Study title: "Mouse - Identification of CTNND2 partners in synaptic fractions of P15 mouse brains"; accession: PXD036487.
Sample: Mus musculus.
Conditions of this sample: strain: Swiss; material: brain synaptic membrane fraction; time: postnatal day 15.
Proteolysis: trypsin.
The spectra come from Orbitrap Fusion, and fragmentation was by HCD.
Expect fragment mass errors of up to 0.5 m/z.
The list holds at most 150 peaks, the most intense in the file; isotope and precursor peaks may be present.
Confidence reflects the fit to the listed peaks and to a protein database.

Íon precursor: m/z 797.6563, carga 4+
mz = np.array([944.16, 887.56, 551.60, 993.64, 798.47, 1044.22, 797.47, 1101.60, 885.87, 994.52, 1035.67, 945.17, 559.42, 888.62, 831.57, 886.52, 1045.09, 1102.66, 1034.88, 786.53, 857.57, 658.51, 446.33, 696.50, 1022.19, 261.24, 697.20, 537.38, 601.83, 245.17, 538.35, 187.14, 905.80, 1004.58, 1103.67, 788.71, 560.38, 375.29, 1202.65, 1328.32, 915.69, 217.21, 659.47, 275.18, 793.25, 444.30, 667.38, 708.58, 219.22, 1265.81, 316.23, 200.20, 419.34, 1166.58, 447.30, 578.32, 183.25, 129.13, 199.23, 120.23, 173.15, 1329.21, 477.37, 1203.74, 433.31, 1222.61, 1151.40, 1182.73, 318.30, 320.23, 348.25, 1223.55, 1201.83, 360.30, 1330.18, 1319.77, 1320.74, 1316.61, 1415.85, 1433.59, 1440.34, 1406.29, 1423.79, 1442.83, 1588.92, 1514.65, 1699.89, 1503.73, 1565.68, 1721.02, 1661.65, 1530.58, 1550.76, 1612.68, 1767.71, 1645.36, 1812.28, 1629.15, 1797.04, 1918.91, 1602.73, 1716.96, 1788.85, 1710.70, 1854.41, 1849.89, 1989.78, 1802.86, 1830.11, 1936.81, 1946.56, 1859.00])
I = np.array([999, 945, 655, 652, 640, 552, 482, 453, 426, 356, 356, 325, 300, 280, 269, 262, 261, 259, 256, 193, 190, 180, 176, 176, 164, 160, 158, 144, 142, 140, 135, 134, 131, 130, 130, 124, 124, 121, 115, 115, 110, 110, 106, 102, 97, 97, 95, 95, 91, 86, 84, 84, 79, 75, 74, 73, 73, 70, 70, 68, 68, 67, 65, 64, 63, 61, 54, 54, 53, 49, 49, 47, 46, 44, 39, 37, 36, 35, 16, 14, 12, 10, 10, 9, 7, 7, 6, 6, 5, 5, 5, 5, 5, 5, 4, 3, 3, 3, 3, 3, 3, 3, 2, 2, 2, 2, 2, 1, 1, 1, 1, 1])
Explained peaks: 120.23 (immonium F), 320.23 (b3), 375.29 (y3), 446.33 (y4), 447.30 (y4 13C), 551.60 (y10^2), 559.42 (y5), 560.38 (y5 13C), 601.83 (y11^2), 658.51 (y6), 696.50 (b20^3), 786.53 (y7), 793.25 (precursor-H2O^4), 857.57 (y8), 886.52 (y16^2), 887.56 (b17^2), 944.16 (b18^2), 993.64 (b19^2), 1004.58 (y9), 1044.22 (b20^2), 1101.60 (y10), 1102.66 (y10 13C), 1151.40 (b11), 1201.83 (b23^2), 1202.65 (y11), 1203.74 (y11 13C), 1222.61 (b12), 1223.55 (b12 13C), 1265.81 (b24^2)
Candidate peptides:
* TMSRN(+0.98)SSVASEAHGEDLIVTPFAQVLASLR | 75%
Observed mass: 3186.596 Da